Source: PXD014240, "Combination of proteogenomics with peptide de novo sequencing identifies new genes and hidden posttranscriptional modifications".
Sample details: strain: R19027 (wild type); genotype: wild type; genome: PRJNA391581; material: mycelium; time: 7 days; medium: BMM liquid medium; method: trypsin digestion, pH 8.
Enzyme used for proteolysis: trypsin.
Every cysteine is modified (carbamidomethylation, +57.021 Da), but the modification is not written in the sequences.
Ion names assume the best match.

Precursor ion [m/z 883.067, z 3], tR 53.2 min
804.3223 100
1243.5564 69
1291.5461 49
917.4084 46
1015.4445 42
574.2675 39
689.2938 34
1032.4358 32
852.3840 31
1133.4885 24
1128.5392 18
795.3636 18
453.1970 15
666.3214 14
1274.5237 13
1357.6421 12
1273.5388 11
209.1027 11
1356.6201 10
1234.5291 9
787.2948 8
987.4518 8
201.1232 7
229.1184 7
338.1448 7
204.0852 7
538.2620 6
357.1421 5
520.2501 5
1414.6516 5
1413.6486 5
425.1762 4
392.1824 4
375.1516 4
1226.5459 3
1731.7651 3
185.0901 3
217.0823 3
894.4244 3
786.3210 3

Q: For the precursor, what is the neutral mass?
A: Taking the proton mass 1.00728 off the m/z and then multiplying by 3 gives 2646.179 Da.

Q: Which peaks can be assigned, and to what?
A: y_5 = 574.27; y_6 +D = 689.29; y_7 +N(+0.98) = 804.32; y_8 +I = 917.41; y_9 +D = 1032.44; y_10 +T = 1133.49; y_11 +T = 1234.53; y_12 +G = 1291.55; b_2 +AH = 209.10; b_3 +E = 338.14; b_4 +S = 425.18; b_5 +L = 538.26; b_6 +Q = 666.32; b_7 +E = 795.36; b_8 +G = 852.38; b_9 +Y = 1015.44; b_10 +L = 1128.54; b_11 +D = 1243.56; b_13 +IG = 1413.65; y_7-H2O = 786.32; y_7-NH3 = 787.29; y_12-H2O = 1273.54; y_12-NH3 = 1274.52; b_4-H2O++ = 204.09; b_5-H2O = 520.25; b_11-NH3 = 1226.55; a_9 = 987.45; int. SL = 201.12; int. ES = 217.08; int. LD = 229.12; int. GTTD = 375.15; int. YLD = 392.18; b_13 isotope = 1414.65

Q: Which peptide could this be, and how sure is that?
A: AHESLQEGYLDIGTTDIN(+0.98)DGNNNR [0.99]

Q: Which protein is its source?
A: Neutral ceramidase (SMACR_03841, A0A8S9A0L2), residues 213 to 236.

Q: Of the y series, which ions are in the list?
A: y5, y6, y7, y8, y9, y10, y11 and y12.

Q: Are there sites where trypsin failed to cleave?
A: No.